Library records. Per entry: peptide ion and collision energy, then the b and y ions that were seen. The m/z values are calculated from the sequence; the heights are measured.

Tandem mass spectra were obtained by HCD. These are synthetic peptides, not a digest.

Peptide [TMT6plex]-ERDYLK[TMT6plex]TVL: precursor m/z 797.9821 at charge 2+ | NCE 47
* (231.170 : 26) [y2]
* (359.213 : 100) [b1]
* (515.314 : 74) [b2]
* (630.341 : 87) [b3]
* (632.377 : 17) [b6 2+]
* (689.476 : 30) [y4]
* (793.404 : 17) [b4]
* (906.488 : 70) [b5]
* (965.623 : 9) [y6]
* (1080.650 : 17) [y7]

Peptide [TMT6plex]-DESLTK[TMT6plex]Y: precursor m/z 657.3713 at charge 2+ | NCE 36
* (182.081 : 15) [y1]
* (345.197 : 98) [b1]
* (474.240 : 76) [b2]
* (539.339 : 63) [y2]
* (561.272 : 93) [b3]
* (566.834 : 67) [b6 2+]
* (640.387 : 70) [y3]
* (674.356 : 100) [b4]
* (753.471 : 32) [y4]
* (775.404 : 82) [b5]
* (840.503 : 77) [y5]
* (969.545 : 83) [y6]

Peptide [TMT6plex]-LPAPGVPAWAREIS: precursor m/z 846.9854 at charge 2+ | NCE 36
* (343.254 : 100) [b1]
* (440.307 : 6) [b2]
* (465.246 : 2) [y8 2+]
* (504.278 : 2) [y4]
* (511.344 : 13) [b3]
* (575.315 : 2) [y5]
* (591.817 : 2) [y11 2+]
* (665.418 : 4) [b5]
* (673.401 : 2) [b11 2+]
* (737.922 : 3) [b12 2+]
* (761.394 : 2) [y6]
* (764.487 : 9) [b6]
* (794.464 : 1) [b13 2+]
* (929.484 : 12) [y8]
* (932.577 : 2) [b8]
* (1085.574 : 1) [y10]
* (1182.627 : 8) [y11]
* (1253.664 : 2) [y12]
* (1350.716 : 24) [y13]